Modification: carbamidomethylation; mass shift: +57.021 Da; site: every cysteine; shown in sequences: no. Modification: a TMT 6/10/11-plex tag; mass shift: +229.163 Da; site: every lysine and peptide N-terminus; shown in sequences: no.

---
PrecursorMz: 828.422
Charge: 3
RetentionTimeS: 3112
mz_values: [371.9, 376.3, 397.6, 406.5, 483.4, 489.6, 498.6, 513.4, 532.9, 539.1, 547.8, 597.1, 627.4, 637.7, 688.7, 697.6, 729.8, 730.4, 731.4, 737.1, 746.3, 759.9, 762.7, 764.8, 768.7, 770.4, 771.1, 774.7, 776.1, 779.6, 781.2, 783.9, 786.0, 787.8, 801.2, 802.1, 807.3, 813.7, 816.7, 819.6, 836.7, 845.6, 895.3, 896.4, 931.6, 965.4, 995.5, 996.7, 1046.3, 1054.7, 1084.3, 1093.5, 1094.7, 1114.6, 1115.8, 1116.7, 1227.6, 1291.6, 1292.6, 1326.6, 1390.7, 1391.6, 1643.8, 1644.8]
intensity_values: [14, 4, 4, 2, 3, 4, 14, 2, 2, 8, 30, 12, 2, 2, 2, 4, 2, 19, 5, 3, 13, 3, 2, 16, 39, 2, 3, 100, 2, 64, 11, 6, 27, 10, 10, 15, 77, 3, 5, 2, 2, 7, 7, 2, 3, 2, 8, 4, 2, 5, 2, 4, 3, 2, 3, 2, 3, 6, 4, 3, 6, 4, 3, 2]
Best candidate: SM(ox)GTGDTPGLEVPSS(ph)PLRK, 0.95
Modified residues: oxidation on M2 and phosphorylation on S15; Chemical formula: C97[13C]8H178N25[15N]2O37PS; Bonds covered: 9 of 18; Precursor neutral mass: 2482.244 Da
Ions assigned: 371.9: y4++, 376.3: y1, 406.5: y5-H3PO4++, 597.1: y8++, 697.6: y11-H3PO4++, 746.3: y11++ or y12-H3PO4++, 786.0: y12-H2O++, 787.8: b14++, 845.6: y13++, 895.3: b7, 896.4: b7 isotope, 931.6: y15++, 995.5: y7-H3PO4, 1054.7: b18++, 1084.3: y18++, 1093.5: y7, 1291.6: b11, 1292.6: b11 isotope, 1390.7: b12, 1391.6: b12 isotope, 1643.8: b15-H3PO4, 1644.8: b15-H3PO4 isotope

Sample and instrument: The origin of the sample is Homo sapiens. Sample conditions: strain: HEK293T; material: cells; extract: phosphopeptide enrichment (Fe-NTA); fraction: 6. The digestion used trypsin. Instrument: Orbitrap Fusion Lumos; fragmentation: CID. Low-resolution MS/MS; allow 0.5 m/z on fragment masses.